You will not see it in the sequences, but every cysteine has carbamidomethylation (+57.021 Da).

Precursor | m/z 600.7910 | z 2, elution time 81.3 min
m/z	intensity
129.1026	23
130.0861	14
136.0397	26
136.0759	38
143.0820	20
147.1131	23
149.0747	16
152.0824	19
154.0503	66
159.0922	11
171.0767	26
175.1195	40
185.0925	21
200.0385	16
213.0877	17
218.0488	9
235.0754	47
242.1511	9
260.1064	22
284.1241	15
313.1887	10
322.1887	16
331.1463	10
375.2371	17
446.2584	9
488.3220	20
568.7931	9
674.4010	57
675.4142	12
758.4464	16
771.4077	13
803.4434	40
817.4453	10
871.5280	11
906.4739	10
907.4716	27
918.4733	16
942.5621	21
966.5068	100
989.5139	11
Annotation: 175.1195: y1, 375.2371: y3, 488.3220: y4, 674.4010: y5, 803.4434: y6, 966.5068: y7, 235.0754: b2, 171.0767: b2-CH4SO, 568.7931: p-CH4SO^2+, 136.0759: imm. Y, 159.0922: imm. W
Candidate sequences:
1) SM(+15.99)YEWLTVR, probability 0.99
Mods: oxidation on M2
Error: +2.5 ppm
Share of listed intensity explained: 44%
Neutral mass: 1199.567 Da
Order not shown by the fragments: S1-M2, T7-V8
Further peaks fit a co-eluting peptide: MQALALQLADK/2 at m/z 601.34, with 147.1131: y1, 260.1064: b2, 331.1463: b3, 758.4464: y7, 871.5280: y8, 942.5621: y9

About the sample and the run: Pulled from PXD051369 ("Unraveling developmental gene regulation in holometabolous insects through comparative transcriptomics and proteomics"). Material from Bombyx mori was analysed. The sample: material: whole animal; time: pupa, day 3 post-pupation; stage: pupa. Protease for the digest: trypsin. MS instrument: Orbitrap Exploris 480 | fragmentation: HCD.